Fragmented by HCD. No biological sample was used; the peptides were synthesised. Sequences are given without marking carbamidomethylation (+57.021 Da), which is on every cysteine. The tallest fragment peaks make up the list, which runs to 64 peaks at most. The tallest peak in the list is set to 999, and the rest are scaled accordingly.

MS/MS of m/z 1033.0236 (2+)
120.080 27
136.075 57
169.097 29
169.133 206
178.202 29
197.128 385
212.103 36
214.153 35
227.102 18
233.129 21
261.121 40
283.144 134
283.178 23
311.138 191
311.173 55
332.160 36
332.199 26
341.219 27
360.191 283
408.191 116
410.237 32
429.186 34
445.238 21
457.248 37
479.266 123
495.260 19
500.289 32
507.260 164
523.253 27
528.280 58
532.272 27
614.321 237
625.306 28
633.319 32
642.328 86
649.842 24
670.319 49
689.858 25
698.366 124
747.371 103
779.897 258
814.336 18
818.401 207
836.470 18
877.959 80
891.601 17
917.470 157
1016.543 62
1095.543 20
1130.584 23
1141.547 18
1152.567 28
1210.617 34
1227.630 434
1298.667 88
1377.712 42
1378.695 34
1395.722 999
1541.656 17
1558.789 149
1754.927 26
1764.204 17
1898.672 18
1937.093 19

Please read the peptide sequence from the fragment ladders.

The precursor sits at m/z 1033.0236 with charge 2+, so the neutral mass is 2064.033 Da.

The y ladder begins at 19.018 (water plus a proton) and is read from the C-terminus:
y? 445.238: +426.220 = a gap, left open
y? 532.272: +87.034 = S
y? 633.319: +101.047 = T
y? 747.371: +114.052 = N
y? 818.401: +71.030 = A
y? 917.470: +99.069 = V
y? 1016.543: +99.073 = V
y? 1130.584: +114.041 = N
y? 1227.630: +97.046 = P
y? 1298.667: +71.037 = A
y? 1395.722: +97.055 = P
y? 1558.789: +163.067 = Y
y? 1754.927: +196.138 = maybe P + V; order not shown
Between the last y ion and the whole peptide (MH+): 310.11 = maybe F + Y, or M(+15.99) + Y; order not shown

b ladder as read from the N-terminus, with a proton (1.007) as the base:
b2 311.138: +310.131 = maybe F + Y; order not shown
b3 408.191: +97.053 = P
b4 507.260: +99.069 = V
b5 670.319: +163.059 = Y

These steps get as far as [310.131 Da]PVYPAPNVVANTS[426.220 Da], leaving the gaps open.

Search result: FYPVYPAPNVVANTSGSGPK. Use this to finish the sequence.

- FY: calculated 310.132, observed 310.131
- GSGPK: calculated 426.223, observed 426.220
Total: 2064.032 Da calculated, 2064.033 Da from the precursor.

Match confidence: 0.99
Fragment matches: y5 (445.238), y6 (532.272), y7 (633.319), y8 (747.371), y9 (818.401), y10 (917.470), y11 (1016.543), y12 (1130.584), y13 (1227.630), y13^2 (614.321), y14 (1298.667), y14^2 (649.842), y15 (1395.722), y15^2 (698.366), y16 (1558.789), y16^2 (779.897), y18 (1754.927), y18^2 (877.959), b2 (311.138), b3 (408.191), b4 (507.260), b5 (670.319), y3-H2O (283.178), y13-NH3 (1210.617), y15-H2O (1377.712), y15-NH3 (1378.695), y15-NH3^2 (689.858), a2 (283.144), a4 (479.266), a5 (642.328), PA internal (169.097), PV-CO internal (169.133), PV internal (197.128), PN internal (212.103), YP-CO internal (233.129), YP internal (261.121), PNV internal (311.173), YPA internal (332.160), YPV internal (360.191), PNVV internal (410.237), PVYP internal (457.248), YPVY internal (523.253), PVYPA internal (528.280), imm(F) (120.080), imm(Y) (136.075)